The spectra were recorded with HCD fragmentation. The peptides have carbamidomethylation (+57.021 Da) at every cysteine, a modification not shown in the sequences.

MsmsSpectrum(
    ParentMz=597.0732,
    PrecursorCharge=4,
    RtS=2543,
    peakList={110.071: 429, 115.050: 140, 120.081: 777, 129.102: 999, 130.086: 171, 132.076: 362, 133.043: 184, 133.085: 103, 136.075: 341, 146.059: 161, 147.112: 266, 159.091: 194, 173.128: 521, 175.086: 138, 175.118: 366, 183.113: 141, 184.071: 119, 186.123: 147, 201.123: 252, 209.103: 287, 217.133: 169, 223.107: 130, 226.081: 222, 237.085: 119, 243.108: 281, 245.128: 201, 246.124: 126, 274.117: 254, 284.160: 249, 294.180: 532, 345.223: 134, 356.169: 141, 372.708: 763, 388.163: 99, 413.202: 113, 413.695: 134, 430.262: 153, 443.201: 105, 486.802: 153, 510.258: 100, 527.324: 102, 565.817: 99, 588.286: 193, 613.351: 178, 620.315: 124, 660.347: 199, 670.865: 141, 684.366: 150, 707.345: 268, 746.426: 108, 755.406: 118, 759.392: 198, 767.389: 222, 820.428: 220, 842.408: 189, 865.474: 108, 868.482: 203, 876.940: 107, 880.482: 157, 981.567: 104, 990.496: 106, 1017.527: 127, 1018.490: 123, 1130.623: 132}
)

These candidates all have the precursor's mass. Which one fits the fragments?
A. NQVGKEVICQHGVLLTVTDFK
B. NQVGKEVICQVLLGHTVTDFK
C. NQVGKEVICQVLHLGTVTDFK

Chosen: C (NQVGKEVICQVLHLGTVTDFK). b and y ion matches: 8 for A, 11 for B and 13 for C.

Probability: 99%
Peak identities:
- H immonium, 110.07
- F immonium, 120.08
- y1-H2O, 129.10
- y1-NH3, 130.09
- C(cam) immonium, 133.04
- y1, 147.11
- b2-NH3, 226.08
- b2, 243.11
- y2, 294.18
- internal CQV, 388.16
- y4, 510.26
- y10 2+, 565.82
- y12-NH3 2+, 670.87
- b7, 755.41
- y13 2+, 759.39
- y7, 767.39
- y15 2+, 865.47
- b8, 868.48
- y8, 880.48
- y9, 1017.53
- y10, 1130.62